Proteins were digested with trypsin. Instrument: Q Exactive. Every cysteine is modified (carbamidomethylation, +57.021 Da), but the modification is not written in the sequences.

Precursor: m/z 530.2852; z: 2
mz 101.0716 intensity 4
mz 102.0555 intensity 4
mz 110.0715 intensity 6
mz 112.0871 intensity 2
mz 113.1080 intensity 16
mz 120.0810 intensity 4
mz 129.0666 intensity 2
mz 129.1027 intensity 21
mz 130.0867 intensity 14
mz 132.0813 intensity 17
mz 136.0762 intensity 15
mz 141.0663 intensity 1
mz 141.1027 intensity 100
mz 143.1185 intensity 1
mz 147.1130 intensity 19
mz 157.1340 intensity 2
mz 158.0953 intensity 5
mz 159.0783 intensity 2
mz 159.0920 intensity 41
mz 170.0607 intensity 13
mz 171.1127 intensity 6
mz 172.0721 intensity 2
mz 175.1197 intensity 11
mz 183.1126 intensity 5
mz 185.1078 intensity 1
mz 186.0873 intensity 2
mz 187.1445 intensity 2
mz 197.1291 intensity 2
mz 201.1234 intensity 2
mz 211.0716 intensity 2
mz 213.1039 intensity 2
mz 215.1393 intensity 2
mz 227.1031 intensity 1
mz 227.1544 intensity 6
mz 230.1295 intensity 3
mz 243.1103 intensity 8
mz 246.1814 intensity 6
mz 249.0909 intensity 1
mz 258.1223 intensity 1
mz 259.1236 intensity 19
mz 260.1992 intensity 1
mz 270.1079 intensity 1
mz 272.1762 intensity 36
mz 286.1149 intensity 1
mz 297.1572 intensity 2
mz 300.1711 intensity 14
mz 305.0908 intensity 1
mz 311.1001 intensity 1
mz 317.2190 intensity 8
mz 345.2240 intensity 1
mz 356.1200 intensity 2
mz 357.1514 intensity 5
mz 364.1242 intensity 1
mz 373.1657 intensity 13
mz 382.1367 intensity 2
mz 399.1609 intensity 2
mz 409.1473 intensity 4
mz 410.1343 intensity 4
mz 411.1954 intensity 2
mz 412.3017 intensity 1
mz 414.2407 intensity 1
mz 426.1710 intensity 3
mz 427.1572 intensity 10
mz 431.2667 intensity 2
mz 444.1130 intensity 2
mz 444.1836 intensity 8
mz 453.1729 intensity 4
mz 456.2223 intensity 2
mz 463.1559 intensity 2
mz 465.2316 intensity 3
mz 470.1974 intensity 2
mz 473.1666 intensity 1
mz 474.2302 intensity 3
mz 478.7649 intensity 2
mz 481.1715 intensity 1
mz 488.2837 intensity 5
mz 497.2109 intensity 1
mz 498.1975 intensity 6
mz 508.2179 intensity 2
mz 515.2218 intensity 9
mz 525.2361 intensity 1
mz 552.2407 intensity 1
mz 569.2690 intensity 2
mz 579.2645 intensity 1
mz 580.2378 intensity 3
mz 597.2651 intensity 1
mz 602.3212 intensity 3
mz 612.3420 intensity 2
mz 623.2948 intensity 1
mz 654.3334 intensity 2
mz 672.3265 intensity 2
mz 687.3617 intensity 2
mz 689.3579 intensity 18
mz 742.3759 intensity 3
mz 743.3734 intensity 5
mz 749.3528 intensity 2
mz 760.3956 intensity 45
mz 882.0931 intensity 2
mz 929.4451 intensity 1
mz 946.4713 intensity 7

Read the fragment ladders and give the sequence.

For the precursor at m/z 530.2852 in charge state 2+, the neutral mass is 1058.556 Da.

Series: y; read from: C-terminus; start: water plus a proton (19.018):
y1 147.1130: +128.0952 = K
y2 246.1814: +99.0684 = V
y3 317.2190: +71.0376 = A
y4 431.2667: +114.0477 = N
y5 488.2837: +57.0170 = G
y6 602.3212: +114.0375 = N
y7 689.3579: +87.0367 = S
y8 760.3956: +71.0377 = A
y9 946.4713: +186.0757 = W
MH+ minus the last y ion: 113.09 = L/I

The peptide comes out as IWASNGNAVK, calculated mass 1058.551 Da. These steps cannot tell L from I.

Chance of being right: 99%
Peak assignments:
* 147.1130 = y1
* 246.1814 = y2
* 317.2190 = y3
* 431.2667 = y4
* 488.2837 = y5
* 602.3212 = y6
* 689.3579 = y7
* 760.3956 = y8
* 946.4713 = y9
* 300.1711 = b2
* 129.1027 = y1-H2O
* 130.0867 = y1-NH3
* 672.3265 = y7-NH3
* 743.3734 = y8-NH3
* 929.4451 = y9-NH3
* 465.2316 = y9-NH3²⁺
* 272.1762 = a2
* 243.1103 = int(GNA)
* 286.1149 = int(NGN)
* 357.1514 = int(NGNA)
* 159.0920 = immonium W